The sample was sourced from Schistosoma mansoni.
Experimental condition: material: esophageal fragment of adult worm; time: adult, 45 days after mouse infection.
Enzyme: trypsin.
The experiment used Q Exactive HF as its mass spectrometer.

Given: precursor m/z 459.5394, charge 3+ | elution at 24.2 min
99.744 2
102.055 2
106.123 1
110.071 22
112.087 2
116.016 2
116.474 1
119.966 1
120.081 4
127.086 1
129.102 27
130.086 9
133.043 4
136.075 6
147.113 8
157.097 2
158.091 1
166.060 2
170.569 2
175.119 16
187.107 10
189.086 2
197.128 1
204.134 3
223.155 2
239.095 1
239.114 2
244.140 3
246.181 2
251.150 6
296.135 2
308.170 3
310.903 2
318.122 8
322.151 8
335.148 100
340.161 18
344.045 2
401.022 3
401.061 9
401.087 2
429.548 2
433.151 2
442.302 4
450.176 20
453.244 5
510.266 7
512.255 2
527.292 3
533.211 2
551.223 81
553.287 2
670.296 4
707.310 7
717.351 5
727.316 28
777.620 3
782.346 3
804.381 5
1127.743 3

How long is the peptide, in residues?
12 residues long.

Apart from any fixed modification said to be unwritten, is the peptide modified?
Yes, record carbamidomethylation on C6 and carbamidomethylation on C11.

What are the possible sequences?
#1 TTHIGC[+57.0215]GVTDC[+57.0215]R (very high, 99%)

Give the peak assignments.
{"335.148": "y2+", "551.223": "y4+", "727.316": "b7+", "129.102": "int. GV-CO", "110.071": "Imm-H", "450.176": "y3+", "340.161": "b3+", "175.119": "y1+", "322.151": "b3-H2O+", "318.122": "y2-NH3+", "510.266": "b5+", "707.310": "y6+", "251.150": "int. HI", "453.244": "b4+", "670.296": "b6+", "133.043": "Imm-C(cam)", "308.170": "int. HIG", "223.155": "int. HI-CO", "112.087": "Imm-R-NH3", "533.211": "y4-H2O+", "433.151": "y3-NH3+", "239.114": "int. TH", "157.097": "int. GV", "158.091": "y1-NH3+"}

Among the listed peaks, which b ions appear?
b3, b4, b5, b6 and b7.

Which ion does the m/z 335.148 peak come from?
The peak at m/z 335.148 is the ion y2+, which here means the last 2 residues (CR), charge 1+.

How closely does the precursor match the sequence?
Compared with the calculated m/z (459.5397), the error amounts to -0.7 ppm.

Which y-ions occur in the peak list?
y1, y2, y3, y4 and y6.